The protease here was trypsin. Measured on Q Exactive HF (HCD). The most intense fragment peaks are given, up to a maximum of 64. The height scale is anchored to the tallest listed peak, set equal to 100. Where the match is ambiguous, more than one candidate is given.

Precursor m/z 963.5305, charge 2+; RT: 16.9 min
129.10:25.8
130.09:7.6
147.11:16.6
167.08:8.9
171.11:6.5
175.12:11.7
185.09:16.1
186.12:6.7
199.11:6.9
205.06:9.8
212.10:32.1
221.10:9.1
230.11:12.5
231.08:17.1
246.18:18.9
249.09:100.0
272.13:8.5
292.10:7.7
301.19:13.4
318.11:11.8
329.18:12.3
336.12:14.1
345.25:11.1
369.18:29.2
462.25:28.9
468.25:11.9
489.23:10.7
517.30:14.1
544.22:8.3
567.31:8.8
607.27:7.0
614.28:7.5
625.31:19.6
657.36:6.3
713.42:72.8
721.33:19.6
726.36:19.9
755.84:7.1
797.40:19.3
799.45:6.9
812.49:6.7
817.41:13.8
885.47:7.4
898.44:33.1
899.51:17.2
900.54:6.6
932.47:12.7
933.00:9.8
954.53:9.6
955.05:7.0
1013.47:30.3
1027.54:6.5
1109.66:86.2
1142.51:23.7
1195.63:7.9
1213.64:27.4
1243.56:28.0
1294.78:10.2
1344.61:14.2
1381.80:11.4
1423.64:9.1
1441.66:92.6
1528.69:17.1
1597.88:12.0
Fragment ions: y(1) +K (147.11), y(2) +V (246.18), y(3) +V (345.25), y(5) +GD (517.30), y(7) +PV (713.42), y(8) +V (812.49), y(11) +PIS (1109.66), y(13) +GK (1294.78), y(14) +S (1381.80), y(16) +TD (1597.88), y(16)++ (799.45), b(3) +GTA (230.11), b(4) +V (329.18), b(9) (817.41), b(11) +PI (1027.54), b(13) +SV (1213.64), y(1)-H2O (129.10), y(1)-NH3 (130.09), b(3)-H2O (212.10), b(7)-H2O (614.28), b(13)-H2O (1195.63), a(4) (301.19), p-H2O++ (954.53), internal-VGD (272.13), internal-PVGD (369.18), internal-PVGDV (468.25), internal-PVGDVV (567.31)
Putative IDs:
- GTAVTDSGKPISVPVGDVVK | very strong
Mods: none
Calculated mass: 1925.0470 Da
Precursor error: -0.3 ppm
Order not fixed by the main ion series: G1-A3, T5-D6, G8-K9, P10-I11, P14-V15, G16-D17